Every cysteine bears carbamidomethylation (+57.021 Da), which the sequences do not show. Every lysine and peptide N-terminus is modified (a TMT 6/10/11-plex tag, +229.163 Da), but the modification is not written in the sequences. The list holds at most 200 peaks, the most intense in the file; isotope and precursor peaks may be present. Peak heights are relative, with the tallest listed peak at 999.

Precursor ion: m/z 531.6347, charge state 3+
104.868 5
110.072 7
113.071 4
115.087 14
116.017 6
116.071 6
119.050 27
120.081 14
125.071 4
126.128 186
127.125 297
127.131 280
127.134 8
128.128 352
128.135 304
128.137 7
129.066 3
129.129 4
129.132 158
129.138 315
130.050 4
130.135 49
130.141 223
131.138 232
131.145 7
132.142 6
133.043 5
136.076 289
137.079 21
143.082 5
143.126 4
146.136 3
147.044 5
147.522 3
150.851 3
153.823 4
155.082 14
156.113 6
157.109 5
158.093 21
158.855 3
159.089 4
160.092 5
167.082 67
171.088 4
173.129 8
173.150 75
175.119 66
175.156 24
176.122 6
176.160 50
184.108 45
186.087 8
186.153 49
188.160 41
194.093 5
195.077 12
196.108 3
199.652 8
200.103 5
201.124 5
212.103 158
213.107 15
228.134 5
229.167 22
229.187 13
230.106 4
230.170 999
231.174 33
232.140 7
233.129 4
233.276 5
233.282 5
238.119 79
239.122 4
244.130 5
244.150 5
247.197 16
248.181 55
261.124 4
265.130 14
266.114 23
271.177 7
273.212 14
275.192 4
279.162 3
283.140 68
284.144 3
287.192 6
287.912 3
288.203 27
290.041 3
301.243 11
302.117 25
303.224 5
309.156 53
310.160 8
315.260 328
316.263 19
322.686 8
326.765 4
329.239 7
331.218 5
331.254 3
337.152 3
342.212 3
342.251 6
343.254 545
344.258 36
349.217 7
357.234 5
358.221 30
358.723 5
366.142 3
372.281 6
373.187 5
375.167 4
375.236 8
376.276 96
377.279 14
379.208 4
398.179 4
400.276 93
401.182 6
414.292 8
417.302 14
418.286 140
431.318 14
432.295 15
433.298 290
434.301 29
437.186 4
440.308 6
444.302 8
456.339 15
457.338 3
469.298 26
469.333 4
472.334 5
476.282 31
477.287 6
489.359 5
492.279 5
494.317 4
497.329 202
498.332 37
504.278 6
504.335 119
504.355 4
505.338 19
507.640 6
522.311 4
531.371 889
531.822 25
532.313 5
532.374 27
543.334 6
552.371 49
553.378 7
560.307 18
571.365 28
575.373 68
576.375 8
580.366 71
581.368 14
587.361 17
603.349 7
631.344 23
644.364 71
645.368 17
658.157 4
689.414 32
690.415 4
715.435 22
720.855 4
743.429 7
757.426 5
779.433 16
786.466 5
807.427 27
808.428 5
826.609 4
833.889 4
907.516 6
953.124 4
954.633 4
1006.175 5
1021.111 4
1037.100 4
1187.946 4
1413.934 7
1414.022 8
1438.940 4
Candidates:
  LPGM[Oxidation]YPNAAGK | confident
Molecular formula: C66[13C]8H119N15[15N]2O19S; Calculated mass: 1591.8798 Da; Share of listed intensity explained: 70%; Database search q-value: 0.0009; Observed mass: 1591.882 Da; Order not shown by the fragments: none
Fragment matches: [(115.087, "int AA-CO"), (126.128, "tag reporter"), (127.125, "tag reporter"), (127.131, "tag reporter"), (127.134, "tag reporter"), (128.128, "tag reporter"), (128.135, "tag reporter"), (128.137, "tag reporter"), (129.066, "int AG"), (129.129, "tag reporter"), (129.132, "tag reporter"), (129.138, "tag reporter"), (130.135, "tag reporter"), (130.141, "tag reporter"), (131.138, "tag reporter"), (131.145, "tag reporter"), (132.142, "tag reporter isotope"), (136.076, "immonium Y"), (137.079, "immonium Y isotope"), (143.082, "int AA"), (155.082, "int PG"), (158.093, "int NA-CO"), (184.108, "int PN-CO"), (186.087, "int NA"), (200.103, "int AAG"), (212.103, "int PN"), (213.107, "int PN isotope"), (230.170, "whole tag"), (231.174, "whole tag isotope"), (233.129, "int YP-CO"), (261.124, "int YP"), (283.140, "int PNA"), (284.144, "int PNA isotope"), (302.117, "int PGM[Oxidation]"), (315.260, "a(1)"), (316.263, "a(1) isotope"), (343.254, "b(1)"), (344.258, "b(1) isotope"), (375.167, "int YPN"), (376.276, "y(1)"), (377.279, "y(1) isotope"), (433.298, "y(2)"), (434.301, "y(2) isotope"), (440.308, "b(2)"), (469.333, "a(3)"), (497.329, "b(3)"), (498.332, "b(3) isotope"), (504.335, "y(3)"), (505.338, "y(3) isotope"), (575.373, "y(4)"), (576.375, "y(4) isotope"), (580.366, "b(4)-CH4SO"), (581.368, "b(4)-CH4SO isotope"), (644.364, "b(4)"), (645.368, "b(4) isotope"), (689.414, "y(5)"), (690.415, "y(5) isotope"), (743.429, "b(5)-CH4SO"), (779.433, "a(5)"), (786.466, "y(6)"), (807.427, "b(5)"), (808.428, "b(5) isotope")]

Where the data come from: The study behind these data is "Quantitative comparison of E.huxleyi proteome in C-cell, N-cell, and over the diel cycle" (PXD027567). The analysed material came from Emiliania huxleyi. The peptides result from digestion with trypsin. The measurements used Q Exactive HF as the mass spectrometer and HCD for fragmentation.